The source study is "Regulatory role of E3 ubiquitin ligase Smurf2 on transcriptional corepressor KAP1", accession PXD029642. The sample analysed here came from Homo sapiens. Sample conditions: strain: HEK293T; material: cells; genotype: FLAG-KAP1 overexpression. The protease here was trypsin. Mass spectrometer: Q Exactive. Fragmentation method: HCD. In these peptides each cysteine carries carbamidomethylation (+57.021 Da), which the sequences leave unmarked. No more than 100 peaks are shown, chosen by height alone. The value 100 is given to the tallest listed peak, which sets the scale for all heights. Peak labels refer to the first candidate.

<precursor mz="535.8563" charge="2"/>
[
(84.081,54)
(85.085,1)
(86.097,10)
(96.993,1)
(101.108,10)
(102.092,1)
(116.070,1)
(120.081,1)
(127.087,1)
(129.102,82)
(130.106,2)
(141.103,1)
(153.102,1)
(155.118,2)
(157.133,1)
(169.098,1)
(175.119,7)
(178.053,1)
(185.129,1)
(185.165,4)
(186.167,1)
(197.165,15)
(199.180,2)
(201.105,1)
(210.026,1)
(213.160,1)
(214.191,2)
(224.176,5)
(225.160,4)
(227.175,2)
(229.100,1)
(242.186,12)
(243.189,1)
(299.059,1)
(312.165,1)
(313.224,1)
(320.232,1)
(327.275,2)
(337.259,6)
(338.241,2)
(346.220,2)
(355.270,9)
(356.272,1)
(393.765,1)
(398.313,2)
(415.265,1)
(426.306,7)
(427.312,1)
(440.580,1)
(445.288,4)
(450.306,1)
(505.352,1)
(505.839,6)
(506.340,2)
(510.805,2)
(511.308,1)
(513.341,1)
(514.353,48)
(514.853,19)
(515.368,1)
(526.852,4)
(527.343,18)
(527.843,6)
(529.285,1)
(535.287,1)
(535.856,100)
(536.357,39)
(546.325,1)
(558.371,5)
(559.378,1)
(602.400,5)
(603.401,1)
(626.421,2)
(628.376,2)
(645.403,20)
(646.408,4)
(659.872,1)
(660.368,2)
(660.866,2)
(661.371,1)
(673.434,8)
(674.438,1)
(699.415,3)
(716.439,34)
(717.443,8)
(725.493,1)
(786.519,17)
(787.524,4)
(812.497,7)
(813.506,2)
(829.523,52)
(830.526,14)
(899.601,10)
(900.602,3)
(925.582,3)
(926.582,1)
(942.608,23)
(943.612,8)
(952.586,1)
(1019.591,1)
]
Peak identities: parent++ (535.86), Imm-K-NH3 (84.08), y7 (829.52), parent++ iso1 (536.36), y6 (716.44), y8 (942.61), y5 (645.40), parent-NH3++ (527.34), y7 iso1 (830.53), b2 (242.19), Imm-L/I (86.10), a1 (101.11), b3 (355.27), y8 iso1 (943.61), y6 iso1 (717.44), b4 (426.31), y7-NH3 (812.50), y1 (175.12), parent-NH3++ iso1 (527.84), b3-H2O (337.26), y4 (558.37), b2-H2O (224.18), b2-NH3 (225.16), y3 (445.29), internal-LV-CO (185.17), y5 iso1 (646.41), parent-H2O++ (526.85), y8-NH3 (925.58), y6-NH3 (699.42), b3-NH3 (338.24), y2 (346.22), a3 (327.28), internal-LL-CO (199.18), a2 (214.19), y7-NH3 iso1 (813.51), y5-NH3 (628.38), a4 (398.31), b6 (626.42), internal-LL (227.18), internal-LV (213.16), b5 (513.34), internal-LA (185.13), b7 (725.49), b3 iso1 (356.27), y8-NH3 iso1 (926.58), y4 iso1 (559.38), Imm-K-NH3 iso1 (85.09), y7++ (415.27), b2 iso1 (243.19), b4 iso1 (427.31), internal-LV-CO iso1 (186.17), internal-LA-CO (157.13)
Putative peptide: KLLASLVK[+43.0058]R
How sure: probable, 90%
Explained intensity: 67%; Cleavages seen: 8 of 8; From protein: Transcription intermediary factor 1-beta (TRIM28, Q13263); Protein positions: 254-262; Observed mass: 1069.698 Da; Order taken from the database: none